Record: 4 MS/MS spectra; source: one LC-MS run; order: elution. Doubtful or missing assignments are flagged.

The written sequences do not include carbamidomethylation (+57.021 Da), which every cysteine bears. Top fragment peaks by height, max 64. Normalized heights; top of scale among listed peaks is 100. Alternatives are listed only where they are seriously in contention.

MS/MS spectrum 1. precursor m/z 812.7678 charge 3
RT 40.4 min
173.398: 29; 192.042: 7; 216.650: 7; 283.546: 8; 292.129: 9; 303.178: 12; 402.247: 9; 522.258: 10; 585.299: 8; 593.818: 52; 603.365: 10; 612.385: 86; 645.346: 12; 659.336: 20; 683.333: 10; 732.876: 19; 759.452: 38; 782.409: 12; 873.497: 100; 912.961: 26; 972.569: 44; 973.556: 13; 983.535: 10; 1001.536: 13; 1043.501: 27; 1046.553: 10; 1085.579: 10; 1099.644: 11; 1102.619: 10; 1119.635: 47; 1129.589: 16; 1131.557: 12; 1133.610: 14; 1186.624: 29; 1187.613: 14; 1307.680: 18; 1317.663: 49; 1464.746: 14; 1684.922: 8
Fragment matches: 303.178 (y2) | 402.247 (y3) | 585.299 (b11-NH3²⁺) | 593.818 (b11²⁺) | 603.365 (b5) | 612.385 (y5) | 659.336 (b12²⁺) | 732.876 (b13²⁺) | 759.452 (y6) | 782.409 (b14²⁺) | 873.497 (y7) | 912.961 (b16²⁺) | 972.569 (y8) | 973.556 (a9) | 983.535 (b9-H2O) | 1001.536 (b9) | 1102.619 (y9-NH3) | 1119.635 (y9) | 1129.589 (b10) | 1133.610 (y19²⁺) | 1186.624 (b11) | 1307.680 (y11) | 1317.663 (b12) | 1464.746 (b13)
Interpretation: VAYLRPETAQGMFVNFPLVQR
ID confidence: confident, 99%
Intensity explained: 78%
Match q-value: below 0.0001
Order taken from the database: V1-A2, Y3-R5, P6-A9, P17-L18, Q20-R21

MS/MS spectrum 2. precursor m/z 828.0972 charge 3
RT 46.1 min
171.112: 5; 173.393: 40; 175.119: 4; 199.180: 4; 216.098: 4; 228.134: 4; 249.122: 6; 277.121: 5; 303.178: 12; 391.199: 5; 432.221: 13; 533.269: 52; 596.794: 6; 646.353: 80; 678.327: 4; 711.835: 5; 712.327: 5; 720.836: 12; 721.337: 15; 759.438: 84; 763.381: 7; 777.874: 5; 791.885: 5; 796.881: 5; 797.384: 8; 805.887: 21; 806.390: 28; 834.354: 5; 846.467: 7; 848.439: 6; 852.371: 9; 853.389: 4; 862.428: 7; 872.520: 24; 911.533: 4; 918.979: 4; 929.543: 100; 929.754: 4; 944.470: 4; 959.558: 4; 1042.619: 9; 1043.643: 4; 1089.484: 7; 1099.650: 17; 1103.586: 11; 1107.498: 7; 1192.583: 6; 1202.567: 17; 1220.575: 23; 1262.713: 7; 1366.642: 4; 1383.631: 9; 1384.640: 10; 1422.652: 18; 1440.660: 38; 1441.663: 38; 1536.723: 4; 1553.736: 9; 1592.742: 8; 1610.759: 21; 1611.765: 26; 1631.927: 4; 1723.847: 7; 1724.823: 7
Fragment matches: 171.112 (internal GI) | 175.119 (y1) | 228.134 (internal GIG) | 249.122 (a2) | 277.121 (b2) | 303.178 (y3) | 391.199 (internal GIYG) | 432.221 (y4) | 533.269 (y5) | 646.353 (y6) | 711.835 (b12-H2O²⁺) | 712.327 (b12-NH3²⁺) | 720.836 (b12²⁺) | 721.337 (b12²⁺ iso1) | 759.438 (y7) | 796.881 (b14-H2O²⁺) | 797.384 (b14-H2O²⁺ iso1) | 805.887 (b14²⁺) | 806.390 (b14²⁺ iso1) | 834.354 (b6-H2O) | 852.371 (b6) | 862.428 (b15²⁺) | 872.520 (y8) | 911.533 (y9-H2O) | 918.979 (b16²⁺) | 929.543 (y9) | 1042.619 (y10) | 1089.484 (b9-H2O) | 1099.650 (y11) | 1103.586 (y20²⁺) | 1107.498 (b9) | 1192.583 (a10) | 1202.567 (b10-H2O) | 1220.575 (b10) | 1262.713 (y12) | 1383.631 (b11) | 1384.640 (b11 iso1) | 1422.652 (b12-H2O) | 1440.660 (b12) | 1441.663 (b12 iso1) | 1536.723 (b13-NH3) | 1553.736 (b13) | 1592.742 (b14-H2O) | 1610.759 (b14) | 1611.765 (b14 iso1) | 1723.847 (b15)
Interpretation: EFYQFHPTGIYGIGILLTEGAR
ID confidence: confident, 99%
Intensity explained: 87%
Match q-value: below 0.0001
Order taken from the database: E1-F2, Y3-H6, P7-G9, G20-A21

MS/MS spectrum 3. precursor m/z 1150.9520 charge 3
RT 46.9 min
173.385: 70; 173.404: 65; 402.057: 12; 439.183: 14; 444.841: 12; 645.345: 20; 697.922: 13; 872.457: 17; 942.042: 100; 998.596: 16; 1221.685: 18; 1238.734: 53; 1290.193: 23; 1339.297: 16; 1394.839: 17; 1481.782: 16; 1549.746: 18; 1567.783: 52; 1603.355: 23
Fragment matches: 645.345 (internal PPFFGV) | 697.922 (y13²⁺) | 872.457 (b9) | 942.042 (y17²⁺) | 998.596 (y18²⁺) | 1238.734 (y11) | 1394.839 (y13) | 1549.746 (b16-H2O) | 1567.783 (b16)
Interpretation: AVAMASELVHSGDVSLPPFFGVPLPIKDLTDVK picked at isotope +1
ID confidence: tentative, 60%
Lower-ranked matches: none of these (tentative, 40%)

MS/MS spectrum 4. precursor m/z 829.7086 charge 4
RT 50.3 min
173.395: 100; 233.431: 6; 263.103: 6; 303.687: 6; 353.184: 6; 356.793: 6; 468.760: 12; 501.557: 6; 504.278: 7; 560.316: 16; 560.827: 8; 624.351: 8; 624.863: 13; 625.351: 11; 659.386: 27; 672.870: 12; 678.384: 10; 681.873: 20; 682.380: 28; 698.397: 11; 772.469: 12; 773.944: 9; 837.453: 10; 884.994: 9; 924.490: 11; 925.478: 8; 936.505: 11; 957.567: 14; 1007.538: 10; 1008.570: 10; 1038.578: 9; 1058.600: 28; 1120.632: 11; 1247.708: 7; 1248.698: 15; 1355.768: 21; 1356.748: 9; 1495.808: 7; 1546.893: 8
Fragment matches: 353.184 (b3-NH3) | 560.316 (y5) | 659.386 (y6) | 678.384 (y13²⁺) | 772.469 (y7) | 837.453 (b8) | 884.994 (y17²⁺) | 936.505 (b9) | 957.567 (y9) | 1007.538 (b10) | 1058.600 (y10) | 1120.632 (b11) | 1355.768 (y13)
Interpretation: QLQVGDPVVAIGNALALQGDPTVTQGIVSALNR picked at isotope +1
ID confidence: fairly confident, 90%
Intensity explained: 34%
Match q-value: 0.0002
Order taken from the database: Q1-V8, G12-A16, L17-D20, P21-V23, Q25-G26, S29-R33

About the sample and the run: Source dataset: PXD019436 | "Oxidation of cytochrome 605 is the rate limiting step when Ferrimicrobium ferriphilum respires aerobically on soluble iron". Sample origin: Ferrimicrobium acidiphilum DSM 19497. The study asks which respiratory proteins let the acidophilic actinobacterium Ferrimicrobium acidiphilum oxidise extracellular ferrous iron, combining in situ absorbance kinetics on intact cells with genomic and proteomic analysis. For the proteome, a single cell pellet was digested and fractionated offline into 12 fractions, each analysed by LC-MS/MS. Recorded for this sample: run type: fraction series; strain: DSM 19497; material: cells; fraction: basic reverse phase fraction 05. Digestion was done with trypsin. Fragmentation was carried out by HCD, with Orbitrap Fusion as the instrument.